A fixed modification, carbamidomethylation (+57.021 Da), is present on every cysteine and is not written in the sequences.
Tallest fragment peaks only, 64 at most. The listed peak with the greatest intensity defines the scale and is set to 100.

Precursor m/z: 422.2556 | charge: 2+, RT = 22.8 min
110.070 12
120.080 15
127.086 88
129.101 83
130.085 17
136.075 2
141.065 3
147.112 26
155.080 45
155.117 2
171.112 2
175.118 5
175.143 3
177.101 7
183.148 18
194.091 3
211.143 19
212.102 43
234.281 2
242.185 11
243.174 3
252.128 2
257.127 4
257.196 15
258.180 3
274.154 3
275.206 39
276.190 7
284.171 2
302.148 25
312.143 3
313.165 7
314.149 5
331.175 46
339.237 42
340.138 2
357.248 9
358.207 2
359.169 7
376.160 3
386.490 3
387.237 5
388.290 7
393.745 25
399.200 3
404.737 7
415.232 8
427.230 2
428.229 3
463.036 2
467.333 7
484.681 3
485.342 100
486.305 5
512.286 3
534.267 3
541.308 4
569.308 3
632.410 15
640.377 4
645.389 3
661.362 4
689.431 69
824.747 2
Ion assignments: y(4) = 485.342; a(2) = 127.086; y(1)-H2O = 129.101; y(6) = 689.431; a(4) = 331.175; b(2) = 155.080; b(3) = 212.102; internal-PLK = 339.237; y(2) = 275.206; y(1) = 147.112; internal-PGF = 302.148; y(7)++ = 393.745; internal-PL = 211.143; internal-PL-CO = 183.148; y(1)-NH3 = 130.085; y(5) = 632.410; imm(F) = 120.080; y(2)-H2O = 257.196; internal-LK = 242.185; internal-GFPL = 415.232; y(3) = 388.290; y(4)-H2O = 467.333; b(4) = 359.169; internal-FPLK = 486.305; a(6) = 541.308; internal-PGFPLK = 640.377; b(6) = 569.308; internal-PGFPL = 512.286; y(2)-NH3 = 258.180; b(3)-H2O = 194.091; internal-PGFP = 399.200; y(4)++ = 243.174
Likeliest peptide: GPGFPLKK, probability 99%
Chemical formula: C41H66N10O9 | Monoisotopic mass: 842.5014 Da | Bond coverage: 7 of 7 | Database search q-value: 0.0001 | Order not shown by the fragments: none

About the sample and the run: Source organism: Flavobacterium johnsoniae UW101. Conditions of this sample: strain: UW101; material: soluble fraction; extract: SDS-PAGE gel bands, trypsin digest. Peptides were produced with trypsin as the protease. Which instrument? Orbitrap Fusion Lumos.